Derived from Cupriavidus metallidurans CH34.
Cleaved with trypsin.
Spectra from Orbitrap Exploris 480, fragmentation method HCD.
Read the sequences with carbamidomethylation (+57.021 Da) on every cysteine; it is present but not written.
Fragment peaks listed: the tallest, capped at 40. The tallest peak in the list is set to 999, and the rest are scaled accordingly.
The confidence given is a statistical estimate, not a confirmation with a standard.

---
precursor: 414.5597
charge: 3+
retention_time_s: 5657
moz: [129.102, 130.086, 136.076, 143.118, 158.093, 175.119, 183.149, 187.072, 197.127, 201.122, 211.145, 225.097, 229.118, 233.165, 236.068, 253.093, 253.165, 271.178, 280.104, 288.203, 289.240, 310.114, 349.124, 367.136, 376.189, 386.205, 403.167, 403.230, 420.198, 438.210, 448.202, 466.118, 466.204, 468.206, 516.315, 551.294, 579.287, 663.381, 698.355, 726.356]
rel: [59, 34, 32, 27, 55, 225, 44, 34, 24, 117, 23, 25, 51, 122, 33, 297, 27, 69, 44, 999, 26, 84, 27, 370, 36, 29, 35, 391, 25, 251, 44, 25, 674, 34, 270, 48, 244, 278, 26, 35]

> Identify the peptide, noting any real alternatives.
1) DHGGVIFIDLR (0.99)

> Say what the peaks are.
y1-NH3 = 158.093, y1 = 175.119, ID-CO internal = 201.122, a2 = 225.097, ID internal = 229.118, b2 = 253.093, y2-NH3 = 271.178, y2 = 288.203, b3 = 310.114, b4-H2O = 349.124, b4 = 367.136, FID internal = 376.189, y3-NH3 = 386.205, y3 = 403.230, a5 = 438.210, b5 = 466.204, y4 = 516.315, a6 = 551.294, b6 = 579.287, y5 = 663.381, b7 = 726.356

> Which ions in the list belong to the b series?
b2, b3, b4, b5, b6 and b7.

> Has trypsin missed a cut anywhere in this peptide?
The peptide contains none.